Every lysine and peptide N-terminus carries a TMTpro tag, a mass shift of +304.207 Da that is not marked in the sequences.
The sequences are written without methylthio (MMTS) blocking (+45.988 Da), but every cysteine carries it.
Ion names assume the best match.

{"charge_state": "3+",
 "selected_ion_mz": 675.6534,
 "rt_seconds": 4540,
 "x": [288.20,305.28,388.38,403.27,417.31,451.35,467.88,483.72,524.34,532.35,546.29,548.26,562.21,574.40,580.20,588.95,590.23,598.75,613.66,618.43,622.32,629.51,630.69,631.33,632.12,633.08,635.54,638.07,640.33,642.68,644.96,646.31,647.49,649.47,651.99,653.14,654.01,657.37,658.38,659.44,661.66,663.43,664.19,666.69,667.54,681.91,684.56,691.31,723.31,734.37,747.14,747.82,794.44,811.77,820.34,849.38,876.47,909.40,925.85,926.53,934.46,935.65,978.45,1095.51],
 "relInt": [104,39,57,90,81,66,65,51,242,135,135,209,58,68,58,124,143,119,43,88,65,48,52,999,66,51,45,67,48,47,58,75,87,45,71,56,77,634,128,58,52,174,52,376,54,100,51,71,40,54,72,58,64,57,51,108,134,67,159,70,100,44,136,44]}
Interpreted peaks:
| m/z | ion |
|---|---|
| 403.27 | y3 |
| 524.34 | b7^2 |
| 532.35 | y4 |
| 546.29 | y9^2 |
| 588.95 | b8^2 |
| 663.43 | y5 or a4 |
| 681.91 | b10^2 |
| 691.31 | b4 |
| 734.37 | y6 |
| 820.34 | b5 |
| 849.38 | y7 |
| 876.47 | b13^2 |
| 925.85 | b14^2 |
| 934.46 | b6 |
| 935.65 | b6 iso1 |
| 978.45 | y8 |
What it could be:
  ADAEENLEDAMEEVR [99%]
Modifications: only the fixed ones | Molecular formula: C76[13C]7H134N20[15N]2O34S | Calculated mass: 2023.9329 Da | Bond coverage: 11 of 14 | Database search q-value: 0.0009 | From protein: G-protein coupled receptor-associated protein LMBRD2 (LMBRD2, Q68DH5) | Location: 238-252 | Organism: Homo sapiens | Order not shown by the fragments: A1-E4

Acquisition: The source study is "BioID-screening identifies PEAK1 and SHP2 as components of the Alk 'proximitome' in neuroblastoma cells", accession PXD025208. Organism of origin: Homo sapiens. Conditions of this sample: strain: neuroblastoma cell line expressing inducible ALK-BirA*; material: cells; extract: streptavidin pull-down of biotinylated proteins. Enzymatic digestion was performed using trypsin. The instrument in this experiment was Orbitrap Fusion Lumos; ions were fragmented by CID. Fragment tolerance: 0.5 m/z.